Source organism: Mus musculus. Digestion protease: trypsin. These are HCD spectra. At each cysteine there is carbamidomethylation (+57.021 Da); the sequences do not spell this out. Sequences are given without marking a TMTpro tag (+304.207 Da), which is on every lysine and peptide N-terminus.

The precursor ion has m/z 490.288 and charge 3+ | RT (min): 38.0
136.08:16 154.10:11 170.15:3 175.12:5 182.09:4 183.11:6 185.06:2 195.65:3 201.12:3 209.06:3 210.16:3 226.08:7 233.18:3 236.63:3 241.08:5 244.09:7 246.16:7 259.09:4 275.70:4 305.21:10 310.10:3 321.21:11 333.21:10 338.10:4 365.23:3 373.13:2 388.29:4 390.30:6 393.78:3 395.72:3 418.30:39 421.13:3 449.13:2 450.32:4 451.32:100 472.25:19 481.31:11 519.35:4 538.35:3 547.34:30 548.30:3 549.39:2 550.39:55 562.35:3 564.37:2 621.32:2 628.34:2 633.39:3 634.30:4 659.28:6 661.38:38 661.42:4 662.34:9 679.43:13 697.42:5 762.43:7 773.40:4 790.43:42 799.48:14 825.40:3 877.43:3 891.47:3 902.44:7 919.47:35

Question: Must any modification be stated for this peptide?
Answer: No, none.

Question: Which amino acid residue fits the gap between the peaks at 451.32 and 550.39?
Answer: Delta = 99.07; match: valine (V) (residue mass 99.07).

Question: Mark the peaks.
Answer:
451.32: y1
550.39: y2
275.70: y2^2
679.43: y3
418.30: b1
547.34: b2
661.38: b3
790.43: b4
919.47: b5
661.42: y3-H2O
773.40: b4-NH3
902.44: b5-NH3
390.30: a1
519.35: a2
633.39: a3
762.43: a4
891.47: a5
226.08: int EN-H2O
241.08: int EE-H2O
244.09: int EN
259.09: int EE
373.13: int ENE
305.21: whole tag

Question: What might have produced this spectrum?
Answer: IENEEVK
Match confidence: confident

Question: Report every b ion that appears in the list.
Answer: b1, b2, b3, b4 and b5.

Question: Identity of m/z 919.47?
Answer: At m/z 919.47: b5, corresponding to the first 5 residues (IENEE), charge 1+.